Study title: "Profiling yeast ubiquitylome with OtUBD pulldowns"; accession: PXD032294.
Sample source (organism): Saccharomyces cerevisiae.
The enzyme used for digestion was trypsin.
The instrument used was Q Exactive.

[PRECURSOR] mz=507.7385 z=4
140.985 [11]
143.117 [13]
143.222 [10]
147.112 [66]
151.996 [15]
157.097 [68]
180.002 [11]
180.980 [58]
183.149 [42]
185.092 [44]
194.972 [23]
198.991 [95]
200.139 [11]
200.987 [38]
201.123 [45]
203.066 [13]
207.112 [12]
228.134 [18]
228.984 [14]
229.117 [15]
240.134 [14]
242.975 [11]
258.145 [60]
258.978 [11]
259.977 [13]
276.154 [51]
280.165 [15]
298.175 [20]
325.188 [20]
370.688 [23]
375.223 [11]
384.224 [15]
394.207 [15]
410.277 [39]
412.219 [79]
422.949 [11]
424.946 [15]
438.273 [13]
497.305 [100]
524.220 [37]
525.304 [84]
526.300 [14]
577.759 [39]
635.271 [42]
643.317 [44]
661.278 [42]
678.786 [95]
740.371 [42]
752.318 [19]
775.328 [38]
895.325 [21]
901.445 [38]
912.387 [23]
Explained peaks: 497.305 -> a6 | 678.786 -> y11++ | 525.304 -> b6 | 412.219 -> b5 | 157.097 -> a2 | 147.112 -> y1 | 258.145 -> y2-H2O | 276.154 -> y2 | 201.123 -> internal DI-CO | 185.092 -> b2 | 661.278 -> y5 | 635.271 -> y10++ | 577.759 -> y9++ | 775.328 -> y6 | 524.220 -> y4 | 912.387 -> y7 | 298.175 -> b3 | 325.188 -> internal PLGG | 752.318 -> y12++ | 228.134 -> internal LGG | 394.207 -> b5-H2O | 229.117 -> internal DI | 384.224 -> a5 | 280.165 -> b3-H2O | 203.066 -> internal SD | 438.273 -> internal PLGGI | 375.223 -> y3
Likeliest peptide: SPLGGIFSDIEHNHC[+45.9877]VEK
Assignment confidence: confident, 99%
Calculated monoisotopic mass: 2026.9241 Da
Cleavages seen: 14 of 17
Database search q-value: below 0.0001
From protein: 5'-3' exoribonuclease 1 (XRN1, P22147)
Order not shown by the fragments: S1-P2, I10-E11